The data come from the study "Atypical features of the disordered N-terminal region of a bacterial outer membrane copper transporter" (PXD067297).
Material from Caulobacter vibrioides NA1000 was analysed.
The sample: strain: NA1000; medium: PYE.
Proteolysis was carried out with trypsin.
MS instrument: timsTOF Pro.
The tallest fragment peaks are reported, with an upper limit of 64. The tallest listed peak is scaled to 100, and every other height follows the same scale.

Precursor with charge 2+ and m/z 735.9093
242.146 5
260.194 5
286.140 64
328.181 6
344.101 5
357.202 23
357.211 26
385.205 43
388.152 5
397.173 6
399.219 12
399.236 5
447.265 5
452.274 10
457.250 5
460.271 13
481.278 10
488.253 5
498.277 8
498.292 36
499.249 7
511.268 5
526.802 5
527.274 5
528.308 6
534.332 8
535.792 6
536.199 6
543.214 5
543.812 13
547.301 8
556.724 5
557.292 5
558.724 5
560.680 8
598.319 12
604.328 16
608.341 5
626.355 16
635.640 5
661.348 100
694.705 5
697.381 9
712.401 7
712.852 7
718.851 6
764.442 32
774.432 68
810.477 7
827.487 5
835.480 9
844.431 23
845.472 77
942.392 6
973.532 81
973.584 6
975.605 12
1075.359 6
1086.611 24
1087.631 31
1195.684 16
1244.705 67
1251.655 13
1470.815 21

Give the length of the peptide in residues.
Residue count: 15.

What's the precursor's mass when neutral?
1469.804 Da, which is the difference m/z − 1.00728 multiplied by 2.

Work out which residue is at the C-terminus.
Lysine [K].

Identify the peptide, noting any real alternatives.
VADVIQALGGSEALK
Match probability: 99%

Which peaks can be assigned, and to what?
| m/z | ion |
|---|---|
| 260.19 | y2 |
| 460.27 | y4 |
| 547.30 | y5 |
| 604.33 | y6 |
| 661.35 | y7 |
| 774.43 | y8 |
| 845.47 | y9 |
| 973.53 | y10 |
| 1086.61 | y11 |
| 543.81 | y11^2 |
| 286.14 | b3 |
| 385.21 | b4 |
| 498.29 | b5 |
| 626.36 | b6 |
| 697.38 | b7 |
| 810.48 | b8 |
| 608.34 | b6-H2O |
| 357.21 | a4 |
| 1470.82 | precursor |
| 399.22 | internal ADVI |
Probably co-isolated: LIPAGLAAPLPAGGPR, 2+, precursor 735.94. Ions: y5 457.25, y8 764.44, y9 835.48, y14 1244.71